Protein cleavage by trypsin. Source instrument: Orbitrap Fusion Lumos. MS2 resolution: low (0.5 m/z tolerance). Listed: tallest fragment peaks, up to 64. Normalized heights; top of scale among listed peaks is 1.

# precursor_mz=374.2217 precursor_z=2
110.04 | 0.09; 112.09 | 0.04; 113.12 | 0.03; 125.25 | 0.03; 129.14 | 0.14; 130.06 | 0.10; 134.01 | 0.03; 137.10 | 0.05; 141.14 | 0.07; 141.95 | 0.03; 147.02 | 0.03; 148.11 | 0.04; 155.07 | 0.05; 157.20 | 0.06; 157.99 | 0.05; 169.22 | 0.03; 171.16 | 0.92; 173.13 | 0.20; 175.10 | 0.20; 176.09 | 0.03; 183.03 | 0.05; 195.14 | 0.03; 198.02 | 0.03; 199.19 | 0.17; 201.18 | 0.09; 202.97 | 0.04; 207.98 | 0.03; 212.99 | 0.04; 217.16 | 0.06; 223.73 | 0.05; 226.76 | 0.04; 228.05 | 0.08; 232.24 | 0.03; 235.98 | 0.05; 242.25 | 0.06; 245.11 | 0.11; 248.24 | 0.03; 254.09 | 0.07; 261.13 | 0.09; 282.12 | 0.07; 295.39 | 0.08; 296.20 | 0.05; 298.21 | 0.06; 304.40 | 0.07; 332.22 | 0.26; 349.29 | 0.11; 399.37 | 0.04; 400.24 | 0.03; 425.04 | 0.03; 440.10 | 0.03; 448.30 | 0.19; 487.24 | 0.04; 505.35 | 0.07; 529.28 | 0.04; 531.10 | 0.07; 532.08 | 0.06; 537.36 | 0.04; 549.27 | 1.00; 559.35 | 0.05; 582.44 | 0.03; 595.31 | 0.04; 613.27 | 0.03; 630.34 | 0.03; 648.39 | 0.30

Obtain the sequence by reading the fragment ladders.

The precursor sits at m/z 374.2217 with charge 2+, so the neutral mass is 746.429 Da.

Start at 19.018 (water plus a proton) and follow the y series from the C-terminus:
y1 175.10: +156.08 = R
y3 349.29: +174.19 = maybe S + S
y4 448.30: +99.01 = V
y5 549.27: +100.97 = T
y6 648.39: +99.12 = V
From the last y ion up to MH+: 99.05 = V

With a proton (1.007) as the starting point, the b ladder from the N-terminus reads:
b2 199.19: +198.18 = a gap that fits P + T, or V + V (order open)
b4 399.37: +200.18 = a gap that fits A + E, or L/I + S, or T + V (order open)
From the last b ion to the whole peptide (MH+ - H2O): 330.06 = a gap, not read here

Combined: VVTV<gap 174.19>R. These steps give only the mass of each gap.

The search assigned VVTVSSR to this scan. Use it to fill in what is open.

SS weighs 174.064, for the gap of 174.19.
Calculated mass 746.429 Da; observed 746.429 Da.

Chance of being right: 99%
Fragment ions:
  175.10 y1
  349.29 y3
  448.30 y4
  549.27 y5
  648.39 y6
  199.19 b2
  399.37 b4
  245.11 y2-NH3
  332.22 y3-NH3
  282.12 b3-H2O
  171.16 a2